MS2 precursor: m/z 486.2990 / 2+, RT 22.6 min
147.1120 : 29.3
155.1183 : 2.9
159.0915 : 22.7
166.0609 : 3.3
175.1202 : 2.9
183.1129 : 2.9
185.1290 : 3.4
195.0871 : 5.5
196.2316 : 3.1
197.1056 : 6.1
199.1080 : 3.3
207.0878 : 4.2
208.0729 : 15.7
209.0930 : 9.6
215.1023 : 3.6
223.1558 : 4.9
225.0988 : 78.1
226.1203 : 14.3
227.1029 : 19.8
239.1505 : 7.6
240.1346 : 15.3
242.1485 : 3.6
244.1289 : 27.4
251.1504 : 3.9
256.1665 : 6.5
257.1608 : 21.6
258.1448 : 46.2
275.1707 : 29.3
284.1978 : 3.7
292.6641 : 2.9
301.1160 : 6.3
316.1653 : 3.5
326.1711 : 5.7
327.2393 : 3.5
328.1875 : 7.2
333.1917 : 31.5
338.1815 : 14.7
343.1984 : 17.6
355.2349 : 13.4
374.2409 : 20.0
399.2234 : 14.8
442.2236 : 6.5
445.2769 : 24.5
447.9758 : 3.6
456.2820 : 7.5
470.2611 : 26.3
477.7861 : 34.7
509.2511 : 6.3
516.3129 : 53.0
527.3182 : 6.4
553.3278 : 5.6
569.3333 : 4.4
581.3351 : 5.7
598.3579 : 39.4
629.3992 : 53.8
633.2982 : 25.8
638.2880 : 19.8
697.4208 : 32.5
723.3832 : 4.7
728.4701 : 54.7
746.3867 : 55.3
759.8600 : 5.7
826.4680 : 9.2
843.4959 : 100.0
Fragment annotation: y1 (147.1120), int. IA (185.1290), int. DV (215.1023), b2-H2O (226.1203), b2-NH3 (227.1029), int. AAV (242.1485), b2 (244.1289), int. IAA (256.1665), y2-H2O (257.1608), y2-NH3 (258.1448), y2 (275.1707), int. VIA (284.1978), b3-NH3 (326.1711), int. DVI (328.1875), b3 (343.1984), int. VIAA (355.2349), y3 (374.2409), int. DVIA (399.2234), y4 (445.2769), b4 (456.2820), precursor-NH3²⁺ (477.7861), y5 (516.3129), b5 (527.3182), b6-NH3 (581.3351), b6 (598.3579), y6 (629.3992), b7 (697.4208), y7 (728.4701), y8-NH3 (826.4680), y8 (843.4959)
Proposed peptides: {"KDVIAAVQK": "99%"}
PTMs: none | Mass error: +2.4 ppm | Share of listed intensity explained: 63% | Backbone bonds with an ion: 8 of 8 | Observed mass: 970.583 Da | Order not shown by the fragments: none

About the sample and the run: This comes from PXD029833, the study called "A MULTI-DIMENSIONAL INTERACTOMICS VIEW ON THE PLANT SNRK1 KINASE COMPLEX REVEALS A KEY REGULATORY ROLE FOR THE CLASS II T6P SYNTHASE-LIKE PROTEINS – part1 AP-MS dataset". Organism(s): Arabidopsis thaliana. The study maps the protein interaction landscape of the plant SnRK1 kinase complex in Arabidopsis. This part holds affinity purification–mass spectrometry runs of GSrhino-tagged SnRK1 subunits and interactors, expressed in cell cultures or seedlings, with some experiments using DSP cross-linking or digitonin. Peptides were produced with trypsin as the protease.